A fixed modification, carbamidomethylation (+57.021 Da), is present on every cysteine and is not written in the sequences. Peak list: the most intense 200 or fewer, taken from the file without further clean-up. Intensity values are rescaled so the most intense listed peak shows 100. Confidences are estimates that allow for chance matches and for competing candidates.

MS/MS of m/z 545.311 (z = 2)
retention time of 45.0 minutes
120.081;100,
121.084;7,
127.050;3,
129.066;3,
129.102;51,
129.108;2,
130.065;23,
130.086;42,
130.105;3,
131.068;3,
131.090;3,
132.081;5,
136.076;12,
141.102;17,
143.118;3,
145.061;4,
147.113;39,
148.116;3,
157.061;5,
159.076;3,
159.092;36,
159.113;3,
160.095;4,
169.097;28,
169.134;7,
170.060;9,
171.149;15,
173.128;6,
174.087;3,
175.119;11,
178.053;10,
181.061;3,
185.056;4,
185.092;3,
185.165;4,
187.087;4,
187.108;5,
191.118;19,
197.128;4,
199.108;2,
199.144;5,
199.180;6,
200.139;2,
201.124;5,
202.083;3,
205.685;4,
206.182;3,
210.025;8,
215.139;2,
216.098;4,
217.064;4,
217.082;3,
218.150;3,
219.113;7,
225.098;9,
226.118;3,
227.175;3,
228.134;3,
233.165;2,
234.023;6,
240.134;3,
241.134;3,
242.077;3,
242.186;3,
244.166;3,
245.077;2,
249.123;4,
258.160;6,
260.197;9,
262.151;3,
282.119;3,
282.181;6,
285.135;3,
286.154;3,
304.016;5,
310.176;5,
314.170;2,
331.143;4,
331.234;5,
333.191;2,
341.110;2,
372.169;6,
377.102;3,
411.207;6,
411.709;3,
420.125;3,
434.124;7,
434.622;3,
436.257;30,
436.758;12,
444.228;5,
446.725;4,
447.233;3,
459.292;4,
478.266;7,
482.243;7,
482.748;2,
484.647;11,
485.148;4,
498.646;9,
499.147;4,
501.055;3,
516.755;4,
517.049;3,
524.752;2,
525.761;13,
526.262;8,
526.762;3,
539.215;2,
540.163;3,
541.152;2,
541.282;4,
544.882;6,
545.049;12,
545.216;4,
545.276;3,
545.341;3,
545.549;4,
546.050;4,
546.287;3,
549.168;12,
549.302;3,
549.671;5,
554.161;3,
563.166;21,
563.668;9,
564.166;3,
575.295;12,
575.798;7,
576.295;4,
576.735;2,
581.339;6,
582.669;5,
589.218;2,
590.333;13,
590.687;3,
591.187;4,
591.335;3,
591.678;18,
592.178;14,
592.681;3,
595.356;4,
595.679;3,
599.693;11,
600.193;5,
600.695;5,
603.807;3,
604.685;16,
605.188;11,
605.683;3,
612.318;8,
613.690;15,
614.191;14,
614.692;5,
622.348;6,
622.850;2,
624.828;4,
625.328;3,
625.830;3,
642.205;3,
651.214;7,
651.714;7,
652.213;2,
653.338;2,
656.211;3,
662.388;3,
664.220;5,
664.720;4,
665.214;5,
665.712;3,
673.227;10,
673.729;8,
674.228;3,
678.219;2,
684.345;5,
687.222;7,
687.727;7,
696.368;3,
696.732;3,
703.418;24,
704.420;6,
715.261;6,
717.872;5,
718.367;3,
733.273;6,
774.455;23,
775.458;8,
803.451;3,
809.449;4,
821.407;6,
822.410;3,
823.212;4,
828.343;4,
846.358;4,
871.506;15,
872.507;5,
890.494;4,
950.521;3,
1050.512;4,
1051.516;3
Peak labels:
120.081  imm F
121.084  imm F isotope
129.102  y1-H2O
130.086  y1-NH3
131.090  y1-NH3 isotope
147.113  y1
148.116  y1 isotope
191.118  a2
219.113  b2
240.134  int. APA
242.186  y2-H2O
260.197  y2
282.181  int. PAI
331.143  int. MQA
331.234  y3
436.257  y8++
436.758  y8++ isotope
444.228  int. AIMQ
459.292  y4
541.282  int. PAIMQ
590.333  y5
591.335  y5 isotope
612.318  int. PAIMQA
703.418  y6
704.420  y6 isotope
774.455  y7
775.458  y7 isotope
871.506  y8
872.507  y8 isotope
Possible sequences:
* FAPAIMQALK, probability 0.99
Modified residues: none
Formula: C51H84N12O12S
Monoisotopic mass: 1088.6052 Da
Bonds covered: 8 of 9
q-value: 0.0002
Taxon: Homo sapiens
Precursor neutral mass: 1088.607 Da
Order not shown by the fragments: F1-A2

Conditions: Organism: Homo sapiens. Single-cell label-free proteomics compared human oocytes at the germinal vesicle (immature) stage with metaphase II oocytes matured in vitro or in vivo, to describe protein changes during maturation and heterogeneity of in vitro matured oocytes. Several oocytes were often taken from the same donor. Sample details: material: oocyte (single cell); time: germinal vesicle stage; treatment: none (immature). The protease used was trypsin. MS2 spectra: HCD, acquired on Q Exactive HF.